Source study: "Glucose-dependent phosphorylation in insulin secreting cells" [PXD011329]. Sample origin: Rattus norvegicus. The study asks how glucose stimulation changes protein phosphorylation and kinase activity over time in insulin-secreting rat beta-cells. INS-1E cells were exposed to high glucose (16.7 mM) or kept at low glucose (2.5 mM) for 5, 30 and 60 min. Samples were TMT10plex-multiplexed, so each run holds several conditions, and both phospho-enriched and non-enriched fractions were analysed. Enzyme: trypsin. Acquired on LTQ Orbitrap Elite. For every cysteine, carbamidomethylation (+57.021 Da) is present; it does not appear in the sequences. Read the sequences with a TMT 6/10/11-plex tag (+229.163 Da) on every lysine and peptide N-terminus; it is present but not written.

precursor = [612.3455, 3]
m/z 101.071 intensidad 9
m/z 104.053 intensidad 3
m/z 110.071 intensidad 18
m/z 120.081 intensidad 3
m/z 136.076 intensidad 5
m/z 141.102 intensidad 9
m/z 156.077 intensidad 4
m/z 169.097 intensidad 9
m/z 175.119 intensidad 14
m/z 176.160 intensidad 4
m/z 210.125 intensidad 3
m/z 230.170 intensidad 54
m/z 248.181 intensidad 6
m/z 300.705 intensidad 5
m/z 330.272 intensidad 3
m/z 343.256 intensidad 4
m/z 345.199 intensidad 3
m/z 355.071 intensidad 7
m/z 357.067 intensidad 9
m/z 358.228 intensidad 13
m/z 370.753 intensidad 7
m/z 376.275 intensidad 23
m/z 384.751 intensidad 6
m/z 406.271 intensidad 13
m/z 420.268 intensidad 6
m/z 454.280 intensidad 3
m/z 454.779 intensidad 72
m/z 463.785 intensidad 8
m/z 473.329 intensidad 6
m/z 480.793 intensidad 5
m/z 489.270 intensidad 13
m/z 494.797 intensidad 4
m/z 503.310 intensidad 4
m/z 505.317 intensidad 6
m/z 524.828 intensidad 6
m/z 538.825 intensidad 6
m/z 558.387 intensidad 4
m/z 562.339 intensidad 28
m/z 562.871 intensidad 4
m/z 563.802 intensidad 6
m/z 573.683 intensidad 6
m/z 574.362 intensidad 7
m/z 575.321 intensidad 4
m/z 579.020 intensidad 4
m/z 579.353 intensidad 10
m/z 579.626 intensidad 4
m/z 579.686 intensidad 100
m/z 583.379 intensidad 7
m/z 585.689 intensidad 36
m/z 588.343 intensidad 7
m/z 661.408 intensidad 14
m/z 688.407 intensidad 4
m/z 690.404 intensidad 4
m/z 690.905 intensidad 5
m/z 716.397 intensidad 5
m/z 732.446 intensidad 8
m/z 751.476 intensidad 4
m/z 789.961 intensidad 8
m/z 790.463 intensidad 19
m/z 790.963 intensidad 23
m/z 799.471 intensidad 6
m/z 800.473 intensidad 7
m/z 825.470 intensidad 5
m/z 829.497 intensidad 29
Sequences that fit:
#1 LTRPAAS[+79.9663]PAVGEK (prob. 99%)
Formula: C72[13C]8H138N19[15N]2O25P
Theoretical neutral mass: 1834.0119 Da
Error: +1.5 ppm
Bond coverage: 10 of 12
Precursor neutral mass: 1834.015 Da
Order not fixed by the main ion series: T2-R3, P4-A5
Peak assignments: y1 at 376.275, y2 at 505.317, y3 at 562.339, y4 at 661.408, y5 at 732.446, y6 at 829.497, b1 at 343.256, b3++ at 300.705, b5++ at 384.751, b6++ at 420.268, b3-NH3 at 583.379, b7-H3PO4++ at 454.779, b8-H3PO4++ at 503.310, b9-H3PO4++ at 538.825, prec-H3PO4+++ at 579.686, PA-CO internal at 141.102, PA internal at 169.097, tag ion at 230.170